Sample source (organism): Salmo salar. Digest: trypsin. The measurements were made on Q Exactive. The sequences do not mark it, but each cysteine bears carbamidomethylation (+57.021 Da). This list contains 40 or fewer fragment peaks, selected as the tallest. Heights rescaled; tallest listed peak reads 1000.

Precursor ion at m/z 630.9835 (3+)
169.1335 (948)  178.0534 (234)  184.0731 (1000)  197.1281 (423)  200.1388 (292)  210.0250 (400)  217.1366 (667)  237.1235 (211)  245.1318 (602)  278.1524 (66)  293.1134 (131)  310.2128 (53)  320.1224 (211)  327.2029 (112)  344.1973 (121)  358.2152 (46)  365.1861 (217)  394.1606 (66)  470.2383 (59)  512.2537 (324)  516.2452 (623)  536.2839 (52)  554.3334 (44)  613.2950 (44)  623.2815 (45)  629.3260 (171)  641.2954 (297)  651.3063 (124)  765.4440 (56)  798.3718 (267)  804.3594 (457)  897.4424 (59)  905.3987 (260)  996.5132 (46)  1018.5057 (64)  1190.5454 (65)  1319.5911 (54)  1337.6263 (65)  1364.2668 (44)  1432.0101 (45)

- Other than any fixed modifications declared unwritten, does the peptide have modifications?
  No, there is none to report.

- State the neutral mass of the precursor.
  Result 1889.929 Da; calc: (m/z − 1.00728) × 3.

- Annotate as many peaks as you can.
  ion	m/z
y2	278.15
y3	365.19
y4	512.25
y5	641.30
y6	804.36
y7	905.40
y8	1018.51
y10	1190.55
y11	1337.63
b2	245.13
b3	358.22
b5	554.33
y5-H2O	623.28
y11-H2O	1319.59
a2	217.14
internal IPV	310.21
internal FGD	320.12
internal PVF	344.20
internal TYE	394.16
internal PVFGD	516.25
internal PVFGDL	629.33

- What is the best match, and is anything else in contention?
  IMIPVFGDLTYEFSMK
Estimated confidence: 99%

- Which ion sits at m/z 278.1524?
  m/z 278.1524 corresponds to y2, i.e. the last 2 residues (MK), charge 1+.